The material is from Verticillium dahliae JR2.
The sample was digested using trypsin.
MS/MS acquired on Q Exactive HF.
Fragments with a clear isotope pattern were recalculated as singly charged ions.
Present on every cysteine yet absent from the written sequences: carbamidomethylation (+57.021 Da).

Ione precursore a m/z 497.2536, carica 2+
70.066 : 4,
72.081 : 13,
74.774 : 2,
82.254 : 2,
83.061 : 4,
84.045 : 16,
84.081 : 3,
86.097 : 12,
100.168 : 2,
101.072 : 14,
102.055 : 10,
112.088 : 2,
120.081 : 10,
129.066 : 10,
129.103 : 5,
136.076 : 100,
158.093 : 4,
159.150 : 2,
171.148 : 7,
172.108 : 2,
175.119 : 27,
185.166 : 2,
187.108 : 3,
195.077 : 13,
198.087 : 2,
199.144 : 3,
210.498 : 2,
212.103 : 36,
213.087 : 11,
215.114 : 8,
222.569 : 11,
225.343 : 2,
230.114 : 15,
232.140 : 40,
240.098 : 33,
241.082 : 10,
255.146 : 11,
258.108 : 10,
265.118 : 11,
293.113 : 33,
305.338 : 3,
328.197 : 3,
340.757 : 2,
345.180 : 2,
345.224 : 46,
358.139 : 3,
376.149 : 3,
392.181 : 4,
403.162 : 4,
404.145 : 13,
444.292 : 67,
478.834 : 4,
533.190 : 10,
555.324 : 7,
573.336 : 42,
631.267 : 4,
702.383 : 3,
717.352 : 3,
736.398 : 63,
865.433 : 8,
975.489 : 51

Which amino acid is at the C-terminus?
Arginine [R].

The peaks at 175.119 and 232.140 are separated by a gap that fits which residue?
The two peaks differ by 57.021; this matches glycine (G), residue mass 57.021.

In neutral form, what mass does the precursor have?
The neutral mass is 992.493 Da, from (m/z − 1.00728) × 2.

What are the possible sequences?
- QEYEVIGR | 99%

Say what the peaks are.
- 72.081: immonium V
- 84.045: immonium E-H2O
- 86.097: immonium L/I
- 101.072: a1
- 102.055: immonium E
- 112.088: immonium R-NH3
- 136.076: immonium Y
- 158.093: y1-NH3
- 175.119: y1
- 215.114: y2-NH3
- 230.114: a2
- 232.140: y2
- 240.098: b2-H2O
- 241.082: b2-NH3
- 258.108: b2
- 265.118: internal-EY-CO
- 293.113: internal-EY
- 328.197: y3-NH3
- 345.224: y3
- 392.181: internal-YEV
- 403.162: b3-H2O
- 404.145: b3-NH3
- 444.292: y4
- 533.190: b4-NH3
- 555.324: y5-H2O
- 573.336: y5
- 631.267: b5-H2O
- 736.398: y6
- 865.433: y7

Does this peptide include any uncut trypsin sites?
None.

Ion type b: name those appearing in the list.
b2.